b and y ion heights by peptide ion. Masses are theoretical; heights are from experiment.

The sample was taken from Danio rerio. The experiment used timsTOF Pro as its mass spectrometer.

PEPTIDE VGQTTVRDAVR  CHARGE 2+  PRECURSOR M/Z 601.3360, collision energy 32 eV
285.156:321(b3) 345.224:999(y3) 386.203:362(b4) 460.251:222(y4) 487.251:58(b5) 616.353:123(y5) 742.421:158(b7) 816.469:129(y7)
857.448:234(b8) 917.516:368(y8) 928.485:105(b9) 1027.553:152(b10) 1045.575:269(y9)

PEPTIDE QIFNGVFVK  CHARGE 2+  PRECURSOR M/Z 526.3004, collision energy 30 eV
242.150:999(b2) 246.181:505(y2) 389.218:103(b3) 393.250:494(y3) 492.318:515(y4) 503.261:206(b4) 549.340:350(y5) 663.382:546(y6)
806.420:422(b7) 810.451:350(y7) 905.488:391(b8) 923.535:360(y8)

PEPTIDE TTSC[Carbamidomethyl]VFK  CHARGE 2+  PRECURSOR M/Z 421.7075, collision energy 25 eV
203.103:136(b2) 294.181:696(y2) 393.250:413(y3) 450.165:214(b4) 549.234:261(b5) 553.280:230(y4) 640.312:999(y5) 741.360:826(y6)

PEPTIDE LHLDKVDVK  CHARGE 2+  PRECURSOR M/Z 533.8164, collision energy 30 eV
246.181:141(y2) 251.150:235(b2) 361.208:288(y3) 364.234:302(b3) 460.277:309(y4) 479.261:543(b4) 588.372:369(y5) 607.356:134(b5)
703.398:362(y6) 706.425:248(b6) 816.483:945(y7) 821.452:999(b7) 920.520:60(b8) 953.541:161(y8)

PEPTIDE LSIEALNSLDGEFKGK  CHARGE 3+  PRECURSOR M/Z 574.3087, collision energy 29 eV
201.123:999(b2) 332.229:161(y3) 479.298:731(y4) 514.287:767(b5) 665.362:339(y6) 704.359:714(y13^2) 760.901:482(y14^2) 780.389:357(y7)
893.473:161(y8)